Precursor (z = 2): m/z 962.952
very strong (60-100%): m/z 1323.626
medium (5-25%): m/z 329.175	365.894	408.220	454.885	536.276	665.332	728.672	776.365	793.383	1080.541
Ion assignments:
1323.626 y12
1080.541 y9
793.383 y6
536.276 y4
408.220 y3
665.332 y5
776.365 y6-NH3
329.175 b4
Sequence: AIGSGSEGADSSLQEQFNK
Match probability: 90%
Other candidates: n/a
Modified residues: none
Calculated monoisotopic mass: 1923.8810 Da
Explained intensity: 87%
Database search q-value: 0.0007
Stretches of unproven order: A1-S4, G5-E7, G8-D10, S11-L13, F17-K19

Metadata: Sample species: Arabidopsis thaliana. The study asks how loss of ABC1 atypical kinases changes the protein composition of chloroplast plastoglobules and thylakoids in Arabidopsis. Wild type and null mutants abc1k1, abc1k3 and abc1k6 were grown on soil, and plastoglobule and thylakoid proteins were separated on two gels (biological replicates). Each lane was cut into gel slices and analysed by label-free LC-MS/MS. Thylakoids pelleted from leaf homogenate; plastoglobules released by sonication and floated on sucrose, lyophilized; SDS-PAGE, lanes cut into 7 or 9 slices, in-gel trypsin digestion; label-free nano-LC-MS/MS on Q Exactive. Sample conditions: strain: Col-0; time: 2.5 weeks growth; medium: soil, 16 hour photoperiod. The digestion used trypsin. Analysis was carried out on Q Exactive.